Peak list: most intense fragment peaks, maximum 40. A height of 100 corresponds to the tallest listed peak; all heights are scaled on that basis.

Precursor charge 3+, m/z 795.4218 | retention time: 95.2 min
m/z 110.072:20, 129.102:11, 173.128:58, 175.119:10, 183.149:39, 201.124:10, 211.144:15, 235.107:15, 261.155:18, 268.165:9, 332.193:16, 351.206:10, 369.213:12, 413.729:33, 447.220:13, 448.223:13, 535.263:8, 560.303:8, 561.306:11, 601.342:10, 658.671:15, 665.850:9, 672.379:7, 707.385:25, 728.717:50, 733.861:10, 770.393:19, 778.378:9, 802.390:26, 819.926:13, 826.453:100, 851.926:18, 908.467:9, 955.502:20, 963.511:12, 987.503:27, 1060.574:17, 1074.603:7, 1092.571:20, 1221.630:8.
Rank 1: SIPIGTIVHNIEM(+15.99)HPGAGGQLAR
Conf.: very high, 99%
Modifications: oxidation on M13; Elemental formula: C103H170N32O31S; Calculated monoisotopic mass: 2383.2430 Da; Precursor error: +0.2 ppm; Share of listed intensity explained: 74%; Cleavages seen: 11 of 22; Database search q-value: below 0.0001; Measured neutral mass: 2383.244 Da; Order not shown by the fragments: S1-I2, P3-I4, G5-T6, N10-M13, P15-G16, G18-A22
Assignments: 826.453 y9, 173.128 a2, 728.717 y21³⁺, 183.149 int IP-CO, 413.729 y9²⁺, 987.503 y19²⁺, 802.390 y15²⁺, 955.502 y19-CH4SO²⁺, 1092.571 y21²⁺, 110.072 imm. H, 770.393 y15-CH4SO²⁺, 851.926 y16²⁺, 1060.574 y21-CH4SO²⁺, 211.144 int IP, 819.926 b15-NH3²⁺, 369.213 int PIGT, 963.511 y10, 201.124 b2, 601.342 y6, 175.119 y1, 733.861 y14²⁺, 268.165 int PIG, 908.467 y17²⁺, 672.379 y7

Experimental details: The biological material was derived from Helicobacter cinaedi CCUG 18818 = ATCC BAA-847. Recorded for this sample: strain: ATCC BAA-847. Digestion protease: trypsin. Instrument | Q Exactive HF.